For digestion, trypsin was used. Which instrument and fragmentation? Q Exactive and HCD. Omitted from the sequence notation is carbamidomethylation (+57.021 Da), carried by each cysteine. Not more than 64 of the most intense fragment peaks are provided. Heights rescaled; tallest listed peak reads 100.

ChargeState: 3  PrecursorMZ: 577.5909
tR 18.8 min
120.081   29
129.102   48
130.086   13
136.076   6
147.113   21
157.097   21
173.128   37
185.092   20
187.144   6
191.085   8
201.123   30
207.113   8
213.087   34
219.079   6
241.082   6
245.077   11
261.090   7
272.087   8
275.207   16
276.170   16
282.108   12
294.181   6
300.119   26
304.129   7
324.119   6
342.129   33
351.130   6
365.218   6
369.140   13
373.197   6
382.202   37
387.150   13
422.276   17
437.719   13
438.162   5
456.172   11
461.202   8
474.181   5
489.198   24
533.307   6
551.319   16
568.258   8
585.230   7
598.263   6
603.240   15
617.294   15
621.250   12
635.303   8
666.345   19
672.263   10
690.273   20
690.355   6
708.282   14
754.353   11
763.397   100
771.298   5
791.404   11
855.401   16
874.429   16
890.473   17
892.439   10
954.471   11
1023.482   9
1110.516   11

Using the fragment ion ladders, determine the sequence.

Precursor (3+) at m/z 577.5909: neutral mass 1729.751 Da.

y ladder, starting at 19.018 for water plus a proton, read from the C-terminus:
y1 147.113: +128.095 = K
y2 275.207: +128.094 = K
y3 422.276: +147.069 = F
y4 551.319: +129.043 = E
y5 666.345: +115.026 = D
y6 763.397: +97.052 = P
y7 892.439: +129.042 = E
y8 1023.482: +131.043 = M
y9 1110.516: +87.034 = S
Remainder from the last y ion to MH+: 620.24 = a gap, not read here

b series, read from the N-terminus, beginning at a proton (1.007):
b2 185.092: +184.085 = perhaps P + S (order unknown)
b3 300.119: +115.027 = D
b4 387.150: +87.031 = S
b5 474.181: +87.031 = S
b6 621.250: +147.069 = F
b7 708.282: +87.032 = S

So far the sequence reads (184.085 Da)DSSFSMEPDEFKK, with masses in place of the unread parts.

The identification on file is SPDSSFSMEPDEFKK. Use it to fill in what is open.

184.085 = SP (calculated 184.085)
Total: 1729.751 Da calculated, 1729.751 Da from the precursor.

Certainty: 0.90
Not ruled out: PSDSSFSMEPDEFKK 0.10
Matched peaks (top candidate):
- y1, 147.113
- y2, 275.207
- y3, 422.276
- y4, 551.319
- y5, 666.345
- y6, 763.397
- y6++, 382.202
- y7, 892.439
- y8, 1023.482
- y9, 1110.516
- b2, 185.092
- b3, 300.119
- b4, 387.150
- b5, 474.181
- b6, 621.250
- b7, 708.282
- y1-H2O, 129.102
- y1-NH3, 130.086
- y4-H2O, 533.307
- y6-H2O++, 373.197
- y7-H2O, 874.429
- y7-H2O++, 437.719
- b3-H2O, 282.108
- b4-H2O, 369.140
- b5-H2O, 456.172
- b6-H2O, 603.240
- b7-H2O, 690.273
- a2, 157.097
- internal SM-CO, 191.085
- internal PD, 213.087
- internal SM, 219.079
- internal DE, 245.077
- internal ME, 261.090
- internal FK, 276.170
- internal EPD-H2O, 324.119
- internal EPD, 342.129
- internal PDEF, 489.198
- internal PDEFK, 617.294
- imm F, 120.081